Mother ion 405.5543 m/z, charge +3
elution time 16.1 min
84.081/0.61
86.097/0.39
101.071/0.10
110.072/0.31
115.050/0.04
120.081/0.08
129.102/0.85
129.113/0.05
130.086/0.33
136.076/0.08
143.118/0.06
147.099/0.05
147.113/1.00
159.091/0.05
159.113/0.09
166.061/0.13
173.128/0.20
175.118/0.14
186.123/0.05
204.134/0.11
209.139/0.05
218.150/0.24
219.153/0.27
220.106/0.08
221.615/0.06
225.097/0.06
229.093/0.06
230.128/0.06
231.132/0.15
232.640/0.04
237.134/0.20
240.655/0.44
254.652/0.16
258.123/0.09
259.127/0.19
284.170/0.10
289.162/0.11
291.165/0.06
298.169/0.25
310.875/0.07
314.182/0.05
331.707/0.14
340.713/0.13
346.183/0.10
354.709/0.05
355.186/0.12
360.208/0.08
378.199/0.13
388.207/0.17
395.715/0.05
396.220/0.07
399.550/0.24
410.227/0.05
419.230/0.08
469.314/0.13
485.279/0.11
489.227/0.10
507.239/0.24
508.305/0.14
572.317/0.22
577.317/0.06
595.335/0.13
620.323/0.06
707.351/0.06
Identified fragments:
- 147.11: y1
- 129.10: y1-H2O
- 84.08: Imm-K-NH3
- 86.10: Imm-L/I
- 130.09: y1-NH3
- 110.07: Imm-H
- 298.17: b5^2
- 399.55: precursor-H2O^3
- 507.24: y5
- 254.65: b4^2
- 508.31: b4
- 378.20: y4
- 595.34: b5
- 289.16: b5-H2O^2
- 204.13: y2
- 489.23: y5-H2O
- 419.23: b7^2
- 225.10: internal HS
- 291.17: y3
- 577.32: b5-H2O
- 620.32: y6
- 707.35: y7
- 129.11: Imm-R
- 186.12: b3^2
- 410.23: b7-H2O^2
- 354.71: b6^2
Candidate: LRTHSIESSGK - confident, 99%
Mods: none
Calculated mass: 1213.6415 Da
Error: -0.4 ppm
Source protein: Dual specificity mitogen-activated protein kinase kinase 4 (MAP2K4, P45985)
Position in protein: 76-86
Organism: Homo sapiens
Residues the ladder does not order: L1-T3

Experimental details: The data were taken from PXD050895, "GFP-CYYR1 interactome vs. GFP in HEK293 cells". This one is from Homo sapiens. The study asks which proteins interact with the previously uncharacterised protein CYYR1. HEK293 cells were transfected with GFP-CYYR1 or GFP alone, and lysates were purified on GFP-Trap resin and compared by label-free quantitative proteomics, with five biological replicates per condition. Experimental condition: strain: HEK293; material: cell lysate; extract: GFP-Trap affinity pull-down. Enzyme: trypsin. Fragmentation by HCD; spectra measured on Q Exactive HF-X.